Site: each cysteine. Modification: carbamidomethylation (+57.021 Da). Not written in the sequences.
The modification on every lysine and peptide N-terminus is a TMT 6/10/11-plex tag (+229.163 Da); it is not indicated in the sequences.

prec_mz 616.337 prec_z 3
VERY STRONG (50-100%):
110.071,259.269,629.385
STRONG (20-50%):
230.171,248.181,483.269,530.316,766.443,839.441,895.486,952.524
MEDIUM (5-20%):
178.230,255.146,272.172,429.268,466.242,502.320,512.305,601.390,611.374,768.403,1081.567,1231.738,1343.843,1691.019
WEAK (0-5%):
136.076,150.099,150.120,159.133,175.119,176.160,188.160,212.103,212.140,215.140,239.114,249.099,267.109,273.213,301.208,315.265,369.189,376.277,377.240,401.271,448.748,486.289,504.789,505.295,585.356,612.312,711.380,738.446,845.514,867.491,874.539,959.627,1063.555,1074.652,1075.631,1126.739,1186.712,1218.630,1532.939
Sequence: AGATVHELAGVEPNPR - 99%
Mods: only the fixed ones | Monoisotopic mass: 1845.9900 Da | Bond coverage: 13 of 15 | Taxon: Bacillus subtilis
Fragment assignments: immonium H at 110.071; y1 at 175.119; int PN at 212.103; whole tag at 230.171; int HE-CO at 239.114; int HE-H2O at 249.099; y2-NH3 at 255.146; int HE at 267.109; y2 at 272.172; a1 at 273.213; b1 at 301.208; y3-NH3 at 369.189; a3 at 401.271; b3 at 429.268; y4-NH3 at 466.242; y4 at 483.269; a4 at 502.320; b8++ at 504.789; b4-H2O at 512.305; b4 at 530.316; a5 at 601.390; b5-H2O at 611.374; y5 at 612.312; b5 at 629.385; y6 at 711.380; a6 at 738.446; b6 at 766.443; y7 at 768.403; y8 at 839.441; a7 at 867.491; b7 at 895.486; y9 at 952.524; y10-H2O at 1063.555; y10 at 1081.567; y11 at 1218.630

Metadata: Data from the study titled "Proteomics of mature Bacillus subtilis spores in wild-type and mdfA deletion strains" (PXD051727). Source species: Bacillus subtilis PY79. Conditions of this sample: strain: PY79; material: mature spores; extract: high pH reversed-phase peptide fraction; fraction: 8. Peptides were produced with trypsin as the protease. Measured on Orbitrap Fusion.